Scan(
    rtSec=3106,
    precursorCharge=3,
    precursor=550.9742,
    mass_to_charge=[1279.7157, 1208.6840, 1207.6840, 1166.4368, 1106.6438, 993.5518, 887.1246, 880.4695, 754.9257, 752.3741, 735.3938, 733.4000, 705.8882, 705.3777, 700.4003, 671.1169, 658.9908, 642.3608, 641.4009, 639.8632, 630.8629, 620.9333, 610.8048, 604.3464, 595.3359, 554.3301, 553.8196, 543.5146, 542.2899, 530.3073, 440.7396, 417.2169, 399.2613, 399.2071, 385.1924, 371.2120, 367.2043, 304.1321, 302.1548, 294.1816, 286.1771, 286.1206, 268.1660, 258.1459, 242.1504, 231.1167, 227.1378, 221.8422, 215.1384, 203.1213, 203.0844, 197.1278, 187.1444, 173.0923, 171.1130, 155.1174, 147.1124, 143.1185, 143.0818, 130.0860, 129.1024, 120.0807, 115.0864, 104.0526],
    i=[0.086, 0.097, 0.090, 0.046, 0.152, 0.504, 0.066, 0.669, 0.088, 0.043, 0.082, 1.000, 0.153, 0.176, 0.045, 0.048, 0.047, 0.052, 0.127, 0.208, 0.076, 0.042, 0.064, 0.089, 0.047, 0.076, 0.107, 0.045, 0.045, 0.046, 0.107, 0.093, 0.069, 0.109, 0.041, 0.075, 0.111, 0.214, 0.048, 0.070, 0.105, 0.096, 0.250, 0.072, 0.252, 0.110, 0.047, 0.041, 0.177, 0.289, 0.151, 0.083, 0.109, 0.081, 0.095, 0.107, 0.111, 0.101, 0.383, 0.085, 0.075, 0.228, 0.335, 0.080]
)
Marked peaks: 147.1124 (y(1)); 294.1816 (y(2)); 733.4000 (y(6)); 367.2043 (y(6)^2); 880.4695 (y(7)); 440.7396 (y(7)^2); 993.5518 (y(8)); 1106.6438 (y(9)); 553.8196 (y(9)^2); 1207.6840 (y(10)); 604.3464 (y(10)^2); 639.8632 (y(11)^2); 754.9257 (y(13)^2); 143.0818 (b(2)); 242.1504 (b(3)); 129.1024 (y(1)-H2O); 130.0860 (y(1)-NH3); 595.3359 (y(10)-H2O^2); 630.8629 (y(11)-H2O^2); 115.0864 (a(2)); 143.1185 (internal-AV-CO); 171.1130 (internal-AV); 173.0923 (internal-AT); 187.1444 (internal-TL-CO); 197.1278 (internal-TL-H2O); 203.0844 (internal-MA); 203.1213 (internal-VM-CO); 215.1384 (internal-TL); 231.1167 (internal-VM); 268.1660 (internal-ATL-H2O); 286.1206 (internal-MAT-H2O); 286.1771 (internal-ATL); 302.1548 (internal-AVM); 304.1321 (internal-MAT); 399.2613 (internal-ATLL); 417.2169 (internal-MATL); 104.0526 (immonium M); 120.0807 (immonium F); 1208.6840 (y(10) 13C)
Ranked matches:
- AAVMATLLFPGREFK, probability 99%
Modifications: none
Elemental formula: C77H123N19O19S
Calculated monoisotopic mass: 1649.8963 Da
Error: +2.7 ppm
Stretches of unproven order: P10-E13

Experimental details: Sample origin: Homo sapiens. Peptides were produced with trypsin as the protease. Fragmentation mode: HCD.